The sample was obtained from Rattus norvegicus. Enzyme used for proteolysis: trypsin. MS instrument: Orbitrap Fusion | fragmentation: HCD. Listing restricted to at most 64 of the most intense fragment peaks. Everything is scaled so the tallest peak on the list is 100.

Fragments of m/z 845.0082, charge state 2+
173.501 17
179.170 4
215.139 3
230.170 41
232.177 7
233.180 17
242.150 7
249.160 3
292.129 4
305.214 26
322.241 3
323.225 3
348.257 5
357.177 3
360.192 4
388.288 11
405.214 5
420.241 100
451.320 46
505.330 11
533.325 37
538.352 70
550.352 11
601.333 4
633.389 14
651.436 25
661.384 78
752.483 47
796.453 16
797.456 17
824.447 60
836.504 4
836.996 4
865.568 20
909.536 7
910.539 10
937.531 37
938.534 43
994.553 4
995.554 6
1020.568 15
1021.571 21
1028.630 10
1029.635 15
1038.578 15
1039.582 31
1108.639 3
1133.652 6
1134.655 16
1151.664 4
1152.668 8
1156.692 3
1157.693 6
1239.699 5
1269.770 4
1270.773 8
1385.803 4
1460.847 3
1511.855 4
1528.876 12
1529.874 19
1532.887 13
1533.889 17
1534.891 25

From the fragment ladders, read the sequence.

With a charge of 2+, the precursor at m/z 845.0082 amounts to 1688.002 Da as a neutral molecule.

The y series is read from the C-terminus and starts from water plus a proton (19.018):
y1 451.320: +432.302 = K(+304.21)
y2 538.352: +87.032 = S
y3 651.436: +113.084 = L/I
y4 752.483: +101.047 = T
y5 865.568: +113.085 = L/I
y6 1028.630: +163.062 = Y
y7 1156.692: +128.062 = Q
y8 1269.770: +113.078 = L/I
The whole peptide (MH+) lies 419.24 above the last y ion, matching D with the terminal +304.21

b-ion ladder, read starting at the N-terminus, from a single proton (1.007):
b1 420.241: +419.234 = D with the terminal +304.21
b2 533.325: +113.084 = L/I
b3 661.384: +128.059 = Q
b4 824.447: +163.063 = Y
b5 937.531: +113.084 = L/I
b6 1038.578: +101.047 = T
b7 1151.664: +113.086 = L/I
Difference between MH+ less water and the last b ion: 519.33 = a gap consistent with K(+304.21) + S

The matching peptide is [+304.2071]-DLQYITISK[+304.2071]; 1688.001 Da is its calculated mass. Caveat: nothing in these steps tells L from I.

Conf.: almost certain
Annotation: b1 420.24; b3 661.38; y2 538.35; b4 824.45; y4 752.48; y1 451.32; b5 isotope 938.53; b5 937.53; b2 533.33; cleaved tag 305.21; y3 651.44; y5 865.57; a4 796.45; b6-H2O 1020.57; b6 1038.58; a3 633.39; a2 505.33; y6 1028.63; a5 909.54; int LQ 242.15; b7-H2O 1133.65; int LQY 405.21; b7 1151.66; int QY 292.13; y8 1269.77; y7 1156.69; int IT 215.14